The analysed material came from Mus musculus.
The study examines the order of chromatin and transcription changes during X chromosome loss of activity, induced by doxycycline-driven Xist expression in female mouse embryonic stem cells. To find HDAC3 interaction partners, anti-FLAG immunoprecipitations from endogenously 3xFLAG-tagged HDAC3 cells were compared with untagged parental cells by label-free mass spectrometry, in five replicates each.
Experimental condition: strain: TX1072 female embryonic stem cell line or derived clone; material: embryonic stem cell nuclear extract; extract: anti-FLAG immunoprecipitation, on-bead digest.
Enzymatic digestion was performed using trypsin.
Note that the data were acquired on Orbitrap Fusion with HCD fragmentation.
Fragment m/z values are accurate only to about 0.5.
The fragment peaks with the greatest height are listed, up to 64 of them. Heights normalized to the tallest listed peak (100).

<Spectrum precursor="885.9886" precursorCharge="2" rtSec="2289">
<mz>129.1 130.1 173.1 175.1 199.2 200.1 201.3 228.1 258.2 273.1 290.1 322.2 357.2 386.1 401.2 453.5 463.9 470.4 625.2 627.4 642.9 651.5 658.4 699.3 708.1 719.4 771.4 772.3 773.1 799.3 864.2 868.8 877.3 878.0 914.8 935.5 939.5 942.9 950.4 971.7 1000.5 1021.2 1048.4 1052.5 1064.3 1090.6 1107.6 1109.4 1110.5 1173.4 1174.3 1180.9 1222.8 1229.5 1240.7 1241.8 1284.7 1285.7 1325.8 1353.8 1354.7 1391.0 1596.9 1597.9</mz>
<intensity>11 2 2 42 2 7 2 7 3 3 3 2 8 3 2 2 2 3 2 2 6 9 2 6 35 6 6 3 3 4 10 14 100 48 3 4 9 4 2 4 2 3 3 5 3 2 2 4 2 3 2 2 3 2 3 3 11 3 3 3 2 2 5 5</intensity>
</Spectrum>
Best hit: NLELPRLSETSIKDR (secure, 99%)
Mods: none; Elemental formula: C75H131N23O26; Calculated mass: 1769.9636 Da; Explained intensity: 59%; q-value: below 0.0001; Organism: Mus musculus; Observed mass: 1769.963 Da
Fragment assignments: precursor-H2O(2+) at 877.3 | y1 at 175.1 | y12(2+) at 708.1 | y11-NH3 at 1284.7 | y11(2+) at 651.5 | b3 at 357.2 | a2 at 200.1 | b2 at 228.1 | y6 at 719.4 | b9 at 1052.5 | b14 at 1596.9 | b14 iso1 at 1597.9 | y8 at 935.5 | b11 at 1240.7 | b12 at 1353.8 | b4 at 470.4 | y11-NH3 iso1 at 1285.7 | y2-NH3 at 273.1 | b11-H2O at 1222.8 | y9 at 1048.4 | y2 at 290.1 | a12 at 1325.8 | y3-NH3 at 401.2 | b12 iso1 at 1354.7